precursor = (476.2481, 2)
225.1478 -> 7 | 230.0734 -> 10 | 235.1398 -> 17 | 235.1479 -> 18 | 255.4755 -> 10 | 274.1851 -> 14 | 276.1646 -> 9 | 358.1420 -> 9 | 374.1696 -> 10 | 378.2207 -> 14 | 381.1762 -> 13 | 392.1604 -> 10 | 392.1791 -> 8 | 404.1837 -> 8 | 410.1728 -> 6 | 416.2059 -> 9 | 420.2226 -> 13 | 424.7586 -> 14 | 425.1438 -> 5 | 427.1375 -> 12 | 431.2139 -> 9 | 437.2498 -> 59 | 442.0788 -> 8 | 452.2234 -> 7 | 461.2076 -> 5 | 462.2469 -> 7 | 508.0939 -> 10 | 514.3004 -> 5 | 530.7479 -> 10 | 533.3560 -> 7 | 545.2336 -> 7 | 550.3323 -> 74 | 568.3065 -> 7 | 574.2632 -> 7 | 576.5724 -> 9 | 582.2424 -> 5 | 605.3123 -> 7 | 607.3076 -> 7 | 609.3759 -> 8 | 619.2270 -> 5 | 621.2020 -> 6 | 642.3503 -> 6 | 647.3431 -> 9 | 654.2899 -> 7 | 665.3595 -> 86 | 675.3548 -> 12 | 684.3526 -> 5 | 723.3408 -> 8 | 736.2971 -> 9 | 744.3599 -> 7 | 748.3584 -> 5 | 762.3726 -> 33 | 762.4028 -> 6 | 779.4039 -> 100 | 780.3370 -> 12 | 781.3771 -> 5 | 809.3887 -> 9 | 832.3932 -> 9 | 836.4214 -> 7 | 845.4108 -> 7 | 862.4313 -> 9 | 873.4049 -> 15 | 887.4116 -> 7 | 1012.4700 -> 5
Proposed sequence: ATNDLYVR, firm, 99%
Modifications: none
Elemental formula: C41H66N12O14
Share of listed intensity explained: 47%
Backbone bonds with an ion: 5 of 7
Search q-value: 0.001
Source protein: Cystatin (CYT, B5X6A6)
Protein positions: 52-59
Stretches of unproven order: A1-T2, V7-R8
Fragment assignments:
* 779.4039 = y_6
* 665.3595 = y_5
* 550.3323 = y_4
* 437.2498 = y_3
* 762.3726 = y_6-NH3
* 274.1851 = y_2
* 420.2226 = y_3-NH3
* 862.4313 = y_7-H2O
* 647.3431 = y_5-H2O
* 392.1791 = internal DLY

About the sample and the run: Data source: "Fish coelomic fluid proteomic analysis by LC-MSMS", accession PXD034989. Enzymatic digestion was performed using trypsin. What were the spectra measured on? timsTOF Pro.